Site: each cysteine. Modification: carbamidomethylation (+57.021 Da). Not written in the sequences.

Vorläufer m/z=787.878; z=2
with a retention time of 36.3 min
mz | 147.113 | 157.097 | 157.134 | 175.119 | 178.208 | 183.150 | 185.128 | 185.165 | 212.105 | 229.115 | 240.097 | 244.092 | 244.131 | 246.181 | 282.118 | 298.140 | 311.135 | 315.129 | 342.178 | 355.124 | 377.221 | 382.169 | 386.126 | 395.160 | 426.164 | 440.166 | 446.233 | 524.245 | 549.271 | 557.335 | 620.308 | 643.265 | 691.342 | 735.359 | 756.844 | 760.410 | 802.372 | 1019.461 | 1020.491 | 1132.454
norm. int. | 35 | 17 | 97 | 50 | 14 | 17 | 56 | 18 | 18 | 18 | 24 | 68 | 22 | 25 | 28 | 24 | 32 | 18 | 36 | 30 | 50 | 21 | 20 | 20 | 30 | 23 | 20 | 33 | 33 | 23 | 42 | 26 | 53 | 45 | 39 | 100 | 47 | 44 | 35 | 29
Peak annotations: 147.113 = y1; 246.181 = y2; 377.221 = y3; 549.271 = y5; 620.308 = y6; 691.342 = y7; 185.128 = b2; 802.372 = y8-NH3; 157.134 = a2; 244.092 = int AGD; 315.129 = int AAGD
Potential peptides:
1. AIDQQAEQAAGDMVK, probability 99%
Monoisotopic mass: 1573.7406 Da
Matched intensity: 38%
Bonds covered: 7 of 14
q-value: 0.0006
Species: Madurella mycetomatis
Peptide ends: one end was not made by the enzyme

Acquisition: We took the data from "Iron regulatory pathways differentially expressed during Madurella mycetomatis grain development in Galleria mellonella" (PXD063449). Material from Madurella mycetomatis was analysed. The protein sample was treated with trypsin for digestion. MS instrument: Q Exactive | fragmentation: HCD.